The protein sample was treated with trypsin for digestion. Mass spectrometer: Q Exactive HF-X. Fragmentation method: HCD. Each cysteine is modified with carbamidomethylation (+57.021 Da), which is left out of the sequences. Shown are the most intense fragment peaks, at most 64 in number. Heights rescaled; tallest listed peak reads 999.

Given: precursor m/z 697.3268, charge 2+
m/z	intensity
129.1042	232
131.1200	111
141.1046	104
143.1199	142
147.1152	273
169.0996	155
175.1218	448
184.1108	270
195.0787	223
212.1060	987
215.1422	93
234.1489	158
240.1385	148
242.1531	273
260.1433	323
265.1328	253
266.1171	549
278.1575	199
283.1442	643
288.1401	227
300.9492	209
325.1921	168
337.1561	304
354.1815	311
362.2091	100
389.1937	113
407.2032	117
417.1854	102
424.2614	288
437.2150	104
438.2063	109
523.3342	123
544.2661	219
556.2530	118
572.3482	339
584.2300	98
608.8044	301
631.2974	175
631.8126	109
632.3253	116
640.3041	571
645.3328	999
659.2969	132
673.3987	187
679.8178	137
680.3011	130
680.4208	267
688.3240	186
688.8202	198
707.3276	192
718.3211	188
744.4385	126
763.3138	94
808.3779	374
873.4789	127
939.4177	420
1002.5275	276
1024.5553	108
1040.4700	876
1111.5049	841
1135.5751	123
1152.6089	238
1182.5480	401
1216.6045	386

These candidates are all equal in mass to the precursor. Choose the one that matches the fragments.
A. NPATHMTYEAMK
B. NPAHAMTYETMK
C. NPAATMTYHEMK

Select C (NPAATMTYHEMK). Looking at matched b and y ions, we get 8 for A, 8 for B and 14 for C.

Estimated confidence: 0.99
Labelled peaks:
212.1060 b2
1040.4700 y8
1111.5049 y9
283.1442 b3
640.3041 y11++
266.1171 b3-NH3
939.4177 y7
1182.5480 y10
808.3779 y6
354.1815 b4
337.1561 b4-NH3
147.1152 y1
184.1108 a2
265.1328 b3-H2O
129.1042 y1-H2O
195.0787 b2-NH3
544.2661 y4
278.1575 y2
688.8202 p-NH3++
707.3276 y5
688.3240 p-H2O++
631.2974 y11-H2O++
169.0996 internal-PA
240.1385 internal-PAA
556.2530 y9++
407.2032 y3
389.1937 y3-H2O
438.2063 b5-NH3
141.1046 internal-PA-CO